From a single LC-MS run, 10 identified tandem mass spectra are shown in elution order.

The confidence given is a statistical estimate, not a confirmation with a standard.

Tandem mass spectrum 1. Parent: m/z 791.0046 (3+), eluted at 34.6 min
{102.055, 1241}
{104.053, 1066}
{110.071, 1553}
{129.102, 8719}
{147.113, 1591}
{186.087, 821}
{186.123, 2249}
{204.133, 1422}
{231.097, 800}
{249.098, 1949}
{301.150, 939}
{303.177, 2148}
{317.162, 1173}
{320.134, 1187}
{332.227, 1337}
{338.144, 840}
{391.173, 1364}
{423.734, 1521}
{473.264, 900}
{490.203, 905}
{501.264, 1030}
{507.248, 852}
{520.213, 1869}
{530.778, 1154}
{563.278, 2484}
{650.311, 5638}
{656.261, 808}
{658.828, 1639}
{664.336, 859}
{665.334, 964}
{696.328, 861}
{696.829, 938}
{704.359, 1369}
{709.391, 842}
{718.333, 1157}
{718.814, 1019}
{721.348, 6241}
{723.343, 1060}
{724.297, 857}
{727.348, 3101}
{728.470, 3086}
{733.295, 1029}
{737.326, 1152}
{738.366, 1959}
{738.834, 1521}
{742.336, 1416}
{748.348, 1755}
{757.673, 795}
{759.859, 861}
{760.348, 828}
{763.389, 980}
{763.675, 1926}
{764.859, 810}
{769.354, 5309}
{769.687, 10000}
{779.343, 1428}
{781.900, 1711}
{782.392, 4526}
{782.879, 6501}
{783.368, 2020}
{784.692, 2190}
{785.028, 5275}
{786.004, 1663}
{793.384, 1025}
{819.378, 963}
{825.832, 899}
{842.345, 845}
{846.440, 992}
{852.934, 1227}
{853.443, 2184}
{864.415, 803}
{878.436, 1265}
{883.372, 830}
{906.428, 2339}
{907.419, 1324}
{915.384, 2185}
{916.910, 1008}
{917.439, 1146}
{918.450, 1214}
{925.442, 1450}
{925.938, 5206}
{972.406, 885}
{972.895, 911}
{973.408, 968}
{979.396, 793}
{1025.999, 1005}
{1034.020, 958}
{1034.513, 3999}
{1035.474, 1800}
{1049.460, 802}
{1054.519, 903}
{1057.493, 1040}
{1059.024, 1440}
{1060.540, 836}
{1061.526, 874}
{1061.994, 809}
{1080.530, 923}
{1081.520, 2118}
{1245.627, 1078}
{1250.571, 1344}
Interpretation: MGKPEEM[Oxidation]ETGTEENAASGSGNTK [85%]
Mass error: -1.3 ppm
Assignments: y1 at 147.113, y6 at 563.278, y7 at 650.311, y8 at 721.348, y10 at 906.428, y11 at 1035.474, y19 2+ at 979.396, b3 at 317.162, b13 2+ at 733.295, b15 2+ at 825.832, y1-H2O at 129.102, b13-H2O 2+ at 724.297, immonium E at 102.055, immonium M at 104.053
Probably mixed in: KGDTVYVNAGEDKGK/2 at m/z 790.90, with b2 at 186.123, y2 at 204.133, b3 at 301.150, y3 at 332.227, b5 at 501.264, y7 at 704.359, y10 at 1080.530

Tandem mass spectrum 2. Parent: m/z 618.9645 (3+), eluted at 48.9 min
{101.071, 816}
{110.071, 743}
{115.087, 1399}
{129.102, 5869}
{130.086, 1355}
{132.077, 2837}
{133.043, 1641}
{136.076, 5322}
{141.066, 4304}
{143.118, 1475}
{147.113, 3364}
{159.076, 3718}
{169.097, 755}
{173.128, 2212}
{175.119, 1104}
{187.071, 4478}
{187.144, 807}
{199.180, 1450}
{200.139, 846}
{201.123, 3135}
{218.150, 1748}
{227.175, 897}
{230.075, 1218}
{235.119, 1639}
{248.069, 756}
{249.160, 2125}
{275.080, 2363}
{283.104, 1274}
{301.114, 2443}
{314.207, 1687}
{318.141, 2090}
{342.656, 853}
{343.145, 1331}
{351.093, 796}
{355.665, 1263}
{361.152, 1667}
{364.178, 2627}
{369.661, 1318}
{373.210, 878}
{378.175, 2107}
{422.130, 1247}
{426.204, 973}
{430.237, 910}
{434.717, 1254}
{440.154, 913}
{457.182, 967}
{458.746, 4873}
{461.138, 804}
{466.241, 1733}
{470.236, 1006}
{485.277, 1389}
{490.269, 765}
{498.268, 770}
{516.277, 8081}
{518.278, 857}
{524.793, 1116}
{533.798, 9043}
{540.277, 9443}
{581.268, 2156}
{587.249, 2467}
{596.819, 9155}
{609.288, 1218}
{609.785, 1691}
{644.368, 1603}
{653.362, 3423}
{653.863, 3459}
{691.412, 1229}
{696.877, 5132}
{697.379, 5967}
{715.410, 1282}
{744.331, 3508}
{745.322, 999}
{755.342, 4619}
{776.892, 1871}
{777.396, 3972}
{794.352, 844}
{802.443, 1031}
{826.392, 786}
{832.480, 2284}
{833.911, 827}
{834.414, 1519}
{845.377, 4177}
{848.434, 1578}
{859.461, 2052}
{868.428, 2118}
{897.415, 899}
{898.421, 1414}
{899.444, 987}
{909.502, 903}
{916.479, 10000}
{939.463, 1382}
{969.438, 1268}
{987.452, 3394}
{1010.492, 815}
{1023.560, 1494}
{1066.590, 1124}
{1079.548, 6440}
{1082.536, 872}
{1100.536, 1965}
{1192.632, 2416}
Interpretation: NSDRNPALAATYDYQR [99%]
Mass error: +3.2 ppm
Assignments: y1 at 175.119, y3 at 466.241, y4 at 581.268, y5 at 744.331, y6 at 845.377, y8 at 987.452, y9 at 1100.536, b5 at 587.249, b6 2+ at 342.656, b7 at 755.342, b7 2+ at 378.175, b8 at 868.428, b8 2+ at 434.717, b9 at 939.463, b9 2+ at 470.236, b10 at 1010.492, y8-H2O at 969.438, b7-NH3 2+ at 369.661, b8-NH3 2+ at 426.204, immonium Q at 101.071, immonium Y at 136.076
Probably mixed in: APIAEKEVAVATTTTPEK/3 at m/z 619.34, with y1 at 147.113, b2 at 169.097, y3 at 373.210, y7 at 777.396, y8 at 848.434, b9 at 909.502

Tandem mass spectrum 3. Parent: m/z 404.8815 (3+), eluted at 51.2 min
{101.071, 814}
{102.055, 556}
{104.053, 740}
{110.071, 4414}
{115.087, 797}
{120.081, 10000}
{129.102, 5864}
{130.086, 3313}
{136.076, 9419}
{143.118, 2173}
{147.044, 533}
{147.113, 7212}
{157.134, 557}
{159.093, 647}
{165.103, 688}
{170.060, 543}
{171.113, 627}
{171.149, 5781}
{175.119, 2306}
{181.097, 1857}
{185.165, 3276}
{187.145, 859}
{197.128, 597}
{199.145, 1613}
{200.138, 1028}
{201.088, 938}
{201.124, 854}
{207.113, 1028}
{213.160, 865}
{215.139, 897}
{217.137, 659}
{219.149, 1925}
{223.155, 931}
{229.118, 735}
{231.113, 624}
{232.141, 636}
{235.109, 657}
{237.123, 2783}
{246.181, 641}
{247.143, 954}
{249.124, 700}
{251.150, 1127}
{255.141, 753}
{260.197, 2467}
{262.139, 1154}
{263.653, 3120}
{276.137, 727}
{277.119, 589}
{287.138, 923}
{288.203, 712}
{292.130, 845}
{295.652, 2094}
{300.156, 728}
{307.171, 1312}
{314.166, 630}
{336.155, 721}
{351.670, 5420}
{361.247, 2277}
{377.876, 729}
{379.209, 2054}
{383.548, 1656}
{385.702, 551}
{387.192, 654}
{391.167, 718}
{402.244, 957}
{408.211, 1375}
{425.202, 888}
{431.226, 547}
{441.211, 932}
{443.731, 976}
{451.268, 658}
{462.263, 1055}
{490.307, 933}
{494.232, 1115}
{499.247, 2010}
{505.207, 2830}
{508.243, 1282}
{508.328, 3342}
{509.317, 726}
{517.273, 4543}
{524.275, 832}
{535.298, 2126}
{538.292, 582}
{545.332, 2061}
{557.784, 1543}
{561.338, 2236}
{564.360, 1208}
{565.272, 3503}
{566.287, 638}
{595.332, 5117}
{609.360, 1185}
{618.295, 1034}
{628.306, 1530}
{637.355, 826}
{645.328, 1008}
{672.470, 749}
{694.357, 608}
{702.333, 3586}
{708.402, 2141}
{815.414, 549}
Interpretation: M[Oxidation]DKNISFTLK [99%]
Mass error: +0.5 ppm
Assignments: y1 at 147.113, y2 at 260.197, y3 at 361.247, b3 at 391.167, b4 at 505.207, b5 at 618.295, y1-H2O at 129.102, y1-NH3 at 130.086, y4-H2O at 490.307, b4-CH4SO at 441.211, parent-CH4SO 3+ at 383.548, immonium M at 104.053, immonium F at 120.081
Probably mixed in: VVEAIHADFGR/3 at m/z 405.22, with y1 at 175.119, b2 at 199.145, y2 at 232.141, y3 at 379.209, y5 at 565.272, y6 at 702.333, y7 at 815.414

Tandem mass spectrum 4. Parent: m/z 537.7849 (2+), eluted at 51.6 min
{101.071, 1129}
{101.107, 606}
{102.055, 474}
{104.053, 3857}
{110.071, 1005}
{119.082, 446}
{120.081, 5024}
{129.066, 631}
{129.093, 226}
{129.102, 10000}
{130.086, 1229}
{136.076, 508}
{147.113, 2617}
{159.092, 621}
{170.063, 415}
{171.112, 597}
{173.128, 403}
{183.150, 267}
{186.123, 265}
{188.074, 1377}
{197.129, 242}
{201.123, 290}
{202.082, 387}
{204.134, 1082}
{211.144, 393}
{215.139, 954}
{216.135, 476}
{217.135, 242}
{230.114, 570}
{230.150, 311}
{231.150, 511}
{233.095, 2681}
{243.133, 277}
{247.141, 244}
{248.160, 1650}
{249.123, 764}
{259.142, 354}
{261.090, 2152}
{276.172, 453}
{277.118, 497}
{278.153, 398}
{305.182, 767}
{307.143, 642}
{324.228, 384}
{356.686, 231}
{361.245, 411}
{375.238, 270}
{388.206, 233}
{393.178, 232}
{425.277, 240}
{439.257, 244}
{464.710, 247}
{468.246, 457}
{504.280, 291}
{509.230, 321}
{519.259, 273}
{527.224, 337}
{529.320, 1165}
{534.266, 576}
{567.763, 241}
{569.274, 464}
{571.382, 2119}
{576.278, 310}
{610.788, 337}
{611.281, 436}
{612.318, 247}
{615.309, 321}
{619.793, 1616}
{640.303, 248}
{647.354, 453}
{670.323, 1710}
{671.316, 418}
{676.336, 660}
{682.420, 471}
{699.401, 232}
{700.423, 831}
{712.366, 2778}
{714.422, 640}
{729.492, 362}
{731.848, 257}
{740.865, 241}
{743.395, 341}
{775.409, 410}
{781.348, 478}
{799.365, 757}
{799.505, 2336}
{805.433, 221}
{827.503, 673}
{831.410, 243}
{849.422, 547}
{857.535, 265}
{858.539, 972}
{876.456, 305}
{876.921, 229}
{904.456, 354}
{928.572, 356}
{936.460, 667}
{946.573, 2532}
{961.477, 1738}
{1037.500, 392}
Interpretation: IGEQLNIC[Carbamidomethyl]K [90%]
Mass error: +1.2 ppm
Assignments: y1 at 147.113, y2 at 307.143, y4 at 534.266, y5 at 647.354, y6 at 775.409, y6 2+ at 388.206, y7 at 904.456, y8 at 961.477, b2 at 171.112, y1-H2O at 129.102, y1-NH3 at 130.086, immonium Q at 101.071, immonium K at 101.107, immonium E at 102.055
Probably mixed in: MEISNTSHPFYTGK/3 at m/z 537.92, with y2 at 204.134, b2 at 261.090, y3 at 305.182, y4 at 468.246, y5 at 615.309, y6 at 712.366, y7 at 849.422, y8 at 936.460, y9 at 1037.500

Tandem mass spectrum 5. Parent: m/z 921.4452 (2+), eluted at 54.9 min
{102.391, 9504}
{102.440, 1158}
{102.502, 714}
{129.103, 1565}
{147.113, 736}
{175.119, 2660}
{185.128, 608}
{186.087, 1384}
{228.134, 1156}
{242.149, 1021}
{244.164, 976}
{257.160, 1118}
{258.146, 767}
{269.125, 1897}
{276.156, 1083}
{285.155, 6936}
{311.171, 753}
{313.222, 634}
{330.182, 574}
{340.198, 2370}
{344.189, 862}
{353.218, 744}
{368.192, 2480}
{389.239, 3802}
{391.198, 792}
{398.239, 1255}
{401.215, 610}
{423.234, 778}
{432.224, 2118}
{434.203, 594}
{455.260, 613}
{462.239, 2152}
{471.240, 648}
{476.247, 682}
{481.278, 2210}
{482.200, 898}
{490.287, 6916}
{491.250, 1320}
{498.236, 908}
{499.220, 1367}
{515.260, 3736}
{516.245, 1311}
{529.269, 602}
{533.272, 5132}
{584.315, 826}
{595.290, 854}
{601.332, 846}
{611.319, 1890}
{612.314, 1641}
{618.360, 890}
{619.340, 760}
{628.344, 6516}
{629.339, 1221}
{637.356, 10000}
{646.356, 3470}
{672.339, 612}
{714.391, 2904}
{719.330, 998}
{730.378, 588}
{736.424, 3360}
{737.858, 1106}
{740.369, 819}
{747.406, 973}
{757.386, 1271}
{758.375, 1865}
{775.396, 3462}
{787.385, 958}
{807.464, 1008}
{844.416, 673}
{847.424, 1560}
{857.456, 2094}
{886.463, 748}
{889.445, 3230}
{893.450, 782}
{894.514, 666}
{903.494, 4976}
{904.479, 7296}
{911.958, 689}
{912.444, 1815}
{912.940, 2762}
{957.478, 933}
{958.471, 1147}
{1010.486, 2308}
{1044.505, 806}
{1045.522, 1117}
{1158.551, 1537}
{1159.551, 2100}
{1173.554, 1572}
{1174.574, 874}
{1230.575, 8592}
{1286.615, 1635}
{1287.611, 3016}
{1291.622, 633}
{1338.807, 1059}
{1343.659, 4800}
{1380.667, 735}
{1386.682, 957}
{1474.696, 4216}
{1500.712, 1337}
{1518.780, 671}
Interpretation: GPNVMLGYYKNEEATR [99%]
Mass error: -1.1 ppm
Assignments: y1 at 175.119, y4 at 476.247, y6 at 719.330, y7 at 847.424, y8 at 1010.486, y9 at 1173.554, y10 at 1230.575, y11 at 1343.659, y11 2+ at 672.339, y12 at 1474.696, y12 2+ at 737.858, y13 2+ at 787.385, y14 2+ at 844.416, b3 at 269.125, b4 at 368.192, b6 at 612.314, y3-NH3 at 330.182, b5-NH3 at 482.200, b6-NH3 at 595.290, a4 at 340.198, parent-H2O 2+ at 912.444, parent-NH3 2+ at 912.940, internal PNV at 311.171

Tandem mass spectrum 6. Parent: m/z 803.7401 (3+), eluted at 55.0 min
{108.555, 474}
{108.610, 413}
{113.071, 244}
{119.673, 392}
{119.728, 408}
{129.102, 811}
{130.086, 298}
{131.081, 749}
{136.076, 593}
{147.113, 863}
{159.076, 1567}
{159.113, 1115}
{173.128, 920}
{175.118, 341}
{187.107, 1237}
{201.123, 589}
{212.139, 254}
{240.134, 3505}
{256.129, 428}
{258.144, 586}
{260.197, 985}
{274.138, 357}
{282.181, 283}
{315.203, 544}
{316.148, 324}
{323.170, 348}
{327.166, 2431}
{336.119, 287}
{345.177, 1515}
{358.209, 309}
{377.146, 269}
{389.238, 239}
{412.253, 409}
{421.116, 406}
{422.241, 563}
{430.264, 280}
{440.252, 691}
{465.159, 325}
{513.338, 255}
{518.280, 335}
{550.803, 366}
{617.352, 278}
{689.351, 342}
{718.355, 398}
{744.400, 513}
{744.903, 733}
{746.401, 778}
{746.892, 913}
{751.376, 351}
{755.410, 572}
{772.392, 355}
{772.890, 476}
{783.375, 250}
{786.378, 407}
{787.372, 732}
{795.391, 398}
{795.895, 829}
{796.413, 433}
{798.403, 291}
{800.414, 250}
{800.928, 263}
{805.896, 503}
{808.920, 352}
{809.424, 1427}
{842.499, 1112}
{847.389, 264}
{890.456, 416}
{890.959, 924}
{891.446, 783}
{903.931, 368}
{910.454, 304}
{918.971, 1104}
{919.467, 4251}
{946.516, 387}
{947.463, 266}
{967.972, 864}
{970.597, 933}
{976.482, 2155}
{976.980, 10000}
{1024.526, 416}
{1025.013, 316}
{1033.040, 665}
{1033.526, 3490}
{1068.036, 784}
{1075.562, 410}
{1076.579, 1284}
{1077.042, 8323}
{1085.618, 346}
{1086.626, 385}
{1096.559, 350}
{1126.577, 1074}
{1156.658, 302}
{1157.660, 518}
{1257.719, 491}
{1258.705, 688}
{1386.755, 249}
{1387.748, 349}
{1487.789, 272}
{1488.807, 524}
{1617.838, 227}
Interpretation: ASVSIDGYETETADKPKVEEIK [99%]
Mass error: +1.1 ppm
Assignments: y1 at 147.113, y2 at 260.197, y3 at 389.238, y4 at 518.280, y5 at 617.352, y7 at 842.499, y8 at 970.597, y9 at 1085.618, y10 at 1156.658, y11 at 1257.719, y12 at 1386.755, y13 at 1487.789, y13 2+ at 744.400, y14 2+ at 808.920, y15 2+ at 890.456, y16 2+ at 918.971, y17 2+ at 976.482, b2 at 159.076, b3 at 258.144, b4 at 345.177, y1-H2O at 129.102, y1-NH3 at 130.086, y14-NH3 2+ at 800.414, y16-NH3 2+ at 910.454, y17-NH3 2+ at 967.972, y18-NH3 2+ at 1024.526, y19-NH3 2+ at 1068.036, b3-H2O at 240.134, b4-H2O at 327.166, b5-H2O at 440.252, a2 at 131.081, internal SVS-H2O at 256.129, internal SVS at 274.138, internal SID at 316.148, internal DGY at 336.119, internal DGYE at 465.159, immonium Y at 136.076, y13 2+ isotope at 744.903, y9 isotope at 1086.626, y12 isotope at 1387.748

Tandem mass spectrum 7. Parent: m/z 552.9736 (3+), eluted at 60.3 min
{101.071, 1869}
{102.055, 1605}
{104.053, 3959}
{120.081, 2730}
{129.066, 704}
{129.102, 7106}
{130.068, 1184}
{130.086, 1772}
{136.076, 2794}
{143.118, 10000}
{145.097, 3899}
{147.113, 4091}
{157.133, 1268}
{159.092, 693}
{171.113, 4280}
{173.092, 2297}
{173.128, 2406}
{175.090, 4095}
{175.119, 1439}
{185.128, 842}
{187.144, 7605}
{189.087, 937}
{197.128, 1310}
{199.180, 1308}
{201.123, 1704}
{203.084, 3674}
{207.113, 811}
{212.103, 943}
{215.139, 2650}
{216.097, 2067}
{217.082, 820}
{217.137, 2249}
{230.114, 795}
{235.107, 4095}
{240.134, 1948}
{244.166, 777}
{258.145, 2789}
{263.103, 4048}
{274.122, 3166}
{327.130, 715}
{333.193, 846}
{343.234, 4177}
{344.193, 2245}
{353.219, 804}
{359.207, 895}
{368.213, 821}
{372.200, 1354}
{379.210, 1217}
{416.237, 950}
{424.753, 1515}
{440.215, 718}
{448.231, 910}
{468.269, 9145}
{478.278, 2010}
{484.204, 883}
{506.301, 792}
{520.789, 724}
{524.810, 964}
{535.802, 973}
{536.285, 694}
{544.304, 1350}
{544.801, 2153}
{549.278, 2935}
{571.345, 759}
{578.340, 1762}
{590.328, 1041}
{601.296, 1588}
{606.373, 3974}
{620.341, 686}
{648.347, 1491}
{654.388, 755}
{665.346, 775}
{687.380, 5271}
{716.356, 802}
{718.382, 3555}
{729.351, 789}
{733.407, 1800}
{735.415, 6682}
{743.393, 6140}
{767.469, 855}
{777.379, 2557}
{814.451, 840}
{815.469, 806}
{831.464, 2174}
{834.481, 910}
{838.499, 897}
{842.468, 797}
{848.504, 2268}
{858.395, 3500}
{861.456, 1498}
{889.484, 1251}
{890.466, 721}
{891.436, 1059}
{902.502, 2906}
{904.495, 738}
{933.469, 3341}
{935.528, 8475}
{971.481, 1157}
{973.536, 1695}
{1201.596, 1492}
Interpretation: TIIKPNVNEVTWSR [90%]
Mass error: -0.3 ppm
Assignments: y1 at 175.119, y3 at 448.231, y4 at 549.278, y5 at 648.347, y6 at 777.379, y7 at 891.436, y10 at 1201.596, y10 2+ at 601.296, y11 2+ at 665.346, b2 at 215.139, b2-H2O at 197.128, a2 at 187.144, immonium E at 102.055, immonium W at 159.092
Probably mixed in: MAALM[Oxidation]EVPVK/2 at m/z 552.80, with y1 at 147.113, b2 at 203.084, b3 at 274.122, y3 at 343.234, y5 at 571.345, y6 at 718.382, y7 at 831.464, y8 at 902.502, y9 at 973.536

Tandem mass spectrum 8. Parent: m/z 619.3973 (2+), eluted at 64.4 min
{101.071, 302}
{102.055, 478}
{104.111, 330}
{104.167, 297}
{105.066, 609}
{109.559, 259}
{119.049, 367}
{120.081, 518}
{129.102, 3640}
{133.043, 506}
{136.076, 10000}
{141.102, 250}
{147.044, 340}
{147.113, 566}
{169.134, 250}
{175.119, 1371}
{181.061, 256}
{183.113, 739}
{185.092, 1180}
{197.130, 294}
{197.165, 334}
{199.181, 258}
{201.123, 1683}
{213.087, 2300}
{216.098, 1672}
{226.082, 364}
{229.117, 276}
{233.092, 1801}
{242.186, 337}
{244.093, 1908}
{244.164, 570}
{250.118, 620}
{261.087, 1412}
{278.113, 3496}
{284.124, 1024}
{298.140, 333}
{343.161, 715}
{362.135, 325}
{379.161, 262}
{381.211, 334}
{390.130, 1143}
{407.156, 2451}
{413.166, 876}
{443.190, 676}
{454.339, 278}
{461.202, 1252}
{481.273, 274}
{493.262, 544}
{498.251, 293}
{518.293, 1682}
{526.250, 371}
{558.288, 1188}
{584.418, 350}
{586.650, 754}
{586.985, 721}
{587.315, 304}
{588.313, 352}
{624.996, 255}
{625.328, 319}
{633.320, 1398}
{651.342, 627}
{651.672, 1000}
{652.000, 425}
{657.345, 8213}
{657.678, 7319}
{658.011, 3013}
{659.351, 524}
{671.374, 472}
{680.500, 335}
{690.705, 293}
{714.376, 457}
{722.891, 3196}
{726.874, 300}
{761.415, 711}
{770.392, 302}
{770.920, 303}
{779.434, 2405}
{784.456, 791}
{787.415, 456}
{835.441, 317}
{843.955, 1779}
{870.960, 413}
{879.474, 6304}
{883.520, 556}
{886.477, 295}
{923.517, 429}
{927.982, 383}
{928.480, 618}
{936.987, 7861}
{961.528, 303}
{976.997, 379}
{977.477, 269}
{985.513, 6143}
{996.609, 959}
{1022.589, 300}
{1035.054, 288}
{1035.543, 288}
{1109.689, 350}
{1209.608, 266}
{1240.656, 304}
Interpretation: KLLVILPEANK [90%]
Mass error: -0.4 ppm
Assignments: y1 at 147.113, y5 at 558.288, y6 at 671.374, y7 at 784.456, y8 at 883.520, y9 at 996.609, y10 at 1109.689, b2 at 242.186, b4 at 454.339, b6 at 680.500, y1-H2O at 129.102, immonium E at 102.055
Probably mixed in: YNEVPDAELPRTESLKDTIER/4 at m/z 619.57, with y1 at 175.119, b2 at 278.113, b3 at 407.156, y4 at 518.293, y5 at 633.320, y6 at 761.415, y8 at 961.528

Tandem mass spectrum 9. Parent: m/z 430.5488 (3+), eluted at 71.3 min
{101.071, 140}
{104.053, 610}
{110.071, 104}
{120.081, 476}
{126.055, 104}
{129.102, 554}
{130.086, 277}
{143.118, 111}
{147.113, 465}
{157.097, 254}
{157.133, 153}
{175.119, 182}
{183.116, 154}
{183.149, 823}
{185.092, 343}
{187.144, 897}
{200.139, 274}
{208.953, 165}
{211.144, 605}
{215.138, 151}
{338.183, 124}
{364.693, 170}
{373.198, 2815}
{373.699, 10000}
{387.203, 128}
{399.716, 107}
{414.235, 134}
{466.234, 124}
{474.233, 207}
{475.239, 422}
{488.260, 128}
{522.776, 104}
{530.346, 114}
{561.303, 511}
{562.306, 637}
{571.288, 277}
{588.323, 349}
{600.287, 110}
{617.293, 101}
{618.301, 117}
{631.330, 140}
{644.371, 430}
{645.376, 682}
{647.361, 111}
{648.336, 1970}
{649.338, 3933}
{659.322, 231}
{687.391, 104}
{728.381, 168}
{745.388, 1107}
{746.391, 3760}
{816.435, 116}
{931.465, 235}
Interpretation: MNLDEVLHYR [90%]
Mass error: +0.9 ppm
Assignments: y1 at 175.119, y2 at 338.183, y3 at 475.239, y4 at 588.323, y5 at 687.391, y6 at 816.435, y7 at 931.465, y7 2+ at 466.234, y8 2+ at 522.776, y6-H2O 2+ at 399.716, immonium M at 104.053, immonium H at 110.071

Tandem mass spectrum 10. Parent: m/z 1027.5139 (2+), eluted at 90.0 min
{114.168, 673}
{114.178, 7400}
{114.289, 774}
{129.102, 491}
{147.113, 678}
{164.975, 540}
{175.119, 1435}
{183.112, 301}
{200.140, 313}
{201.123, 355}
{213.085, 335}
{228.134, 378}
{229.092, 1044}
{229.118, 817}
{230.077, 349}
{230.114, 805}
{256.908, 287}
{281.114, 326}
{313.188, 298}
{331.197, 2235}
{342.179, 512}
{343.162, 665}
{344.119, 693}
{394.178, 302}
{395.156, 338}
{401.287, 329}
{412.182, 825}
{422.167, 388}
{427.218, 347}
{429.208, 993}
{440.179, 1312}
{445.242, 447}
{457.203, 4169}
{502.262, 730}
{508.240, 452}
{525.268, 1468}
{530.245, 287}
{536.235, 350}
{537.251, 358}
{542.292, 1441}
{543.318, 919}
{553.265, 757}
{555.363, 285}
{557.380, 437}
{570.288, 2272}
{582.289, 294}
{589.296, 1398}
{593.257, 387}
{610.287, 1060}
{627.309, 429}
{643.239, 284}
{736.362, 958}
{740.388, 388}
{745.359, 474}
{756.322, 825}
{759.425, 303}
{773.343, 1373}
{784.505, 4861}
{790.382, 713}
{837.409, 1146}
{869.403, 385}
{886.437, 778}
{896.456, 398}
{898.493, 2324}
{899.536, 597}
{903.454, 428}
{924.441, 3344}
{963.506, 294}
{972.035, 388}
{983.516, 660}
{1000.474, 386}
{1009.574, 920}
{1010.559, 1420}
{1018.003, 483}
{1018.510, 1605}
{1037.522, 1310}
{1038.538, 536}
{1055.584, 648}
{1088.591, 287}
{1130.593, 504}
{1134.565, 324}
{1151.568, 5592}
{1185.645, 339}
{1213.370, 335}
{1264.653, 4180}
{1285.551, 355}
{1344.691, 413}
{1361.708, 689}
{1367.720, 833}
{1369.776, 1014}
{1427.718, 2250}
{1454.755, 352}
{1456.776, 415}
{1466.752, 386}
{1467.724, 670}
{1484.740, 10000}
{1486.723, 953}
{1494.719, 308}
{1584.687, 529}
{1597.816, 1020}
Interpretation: LDNNIGYINLSTFSGNPSK [99%]
Mass error: +0.8 ppm
Assignments: y1 at 147.113, y3 at 331.197, y4 at 445.242, y5 at 502.262, y6 at 589.296, y7 at 736.362, y8 at 837.409, y9 at 924.441, y10 at 1037.522, y11 at 1151.568, y12 at 1264.653, y13 at 1427.718, y14 at 1484.740, y15 at 1597.816, b2 at 229.118, b3 at 343.162, b4 at 457.203, b5 at 570.288, b6 at 627.309, b8 at 903.454, b10 at 1130.593, y1-H2O at 129.102, y3-H2O at 313.188, y14-NH3 at 1467.724, b4-NH3 at 440.179, b5-NH3 at 553.265, b6-NH3 at 610.287, b7-NH3 at 773.343, b8-NH3 at 886.437, b9-NH3 at 1000.474, a2 at 201.123, a4 at 429.208, a5 at 542.292, parent-H2O 2+ at 1018.510, internal NI-CO at 200.140, internal NI at 228.134, internal NN at 229.092, internal DN at 230.077, internal NNI at 342.179, internal DNN at 344.119

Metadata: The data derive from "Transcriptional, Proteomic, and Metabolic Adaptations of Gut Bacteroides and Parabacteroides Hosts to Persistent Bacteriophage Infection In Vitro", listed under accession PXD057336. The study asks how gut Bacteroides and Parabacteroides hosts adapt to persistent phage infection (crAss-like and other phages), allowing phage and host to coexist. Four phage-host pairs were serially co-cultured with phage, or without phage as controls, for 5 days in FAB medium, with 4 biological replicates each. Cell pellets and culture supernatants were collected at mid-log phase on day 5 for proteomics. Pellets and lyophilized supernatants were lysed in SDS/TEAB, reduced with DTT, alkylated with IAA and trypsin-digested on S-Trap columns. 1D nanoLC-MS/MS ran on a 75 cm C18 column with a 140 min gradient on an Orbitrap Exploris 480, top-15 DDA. Proteins were digested with trypsin. Instrument and fragmentation method: Orbitrap Exploris 480, HCD.